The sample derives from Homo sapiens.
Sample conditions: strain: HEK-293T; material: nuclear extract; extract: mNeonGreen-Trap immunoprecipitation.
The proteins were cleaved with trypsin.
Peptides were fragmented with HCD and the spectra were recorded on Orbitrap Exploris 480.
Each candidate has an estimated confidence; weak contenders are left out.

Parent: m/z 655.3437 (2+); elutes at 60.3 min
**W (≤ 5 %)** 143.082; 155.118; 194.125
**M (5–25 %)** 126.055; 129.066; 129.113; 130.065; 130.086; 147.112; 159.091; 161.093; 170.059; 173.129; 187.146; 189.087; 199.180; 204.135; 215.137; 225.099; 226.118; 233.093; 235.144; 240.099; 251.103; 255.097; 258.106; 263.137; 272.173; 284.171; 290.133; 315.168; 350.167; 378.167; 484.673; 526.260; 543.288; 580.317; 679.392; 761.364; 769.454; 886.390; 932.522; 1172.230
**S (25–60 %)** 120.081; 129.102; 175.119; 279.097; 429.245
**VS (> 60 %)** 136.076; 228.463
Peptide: YDVYLINPQGK, 99%
Modifications: none
Elemental formula: C61H92N14O18
Intensity explained: 48%
Bonds covered: 7 of 10
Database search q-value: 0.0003
Residues whose order the peaks leave open: Y1-D2, P8-Q9
Annotation: 147.112 -> y1 +K | 204.135 -> y2 +G | 429.245 -> y4 +PQ | 543.288 -> y5 +N | 769.454 -> y7 +LI | 932.522 -> y8 +Y | 279.097 -> b2 +YD | 378.167 -> b3 +V | 129.102 -> y1-H2O | 130.086 -> y1-NH3 | 315.168 -> y3-NH3 | 526.260 -> y5-NH3 | 251.103 -> a2 | 350.167 -> a3 | 226.118 -> internal-PQ | 235.144 -> internal-VY-CO | 263.137 -> internal-VY | 136.076 -> Y immonium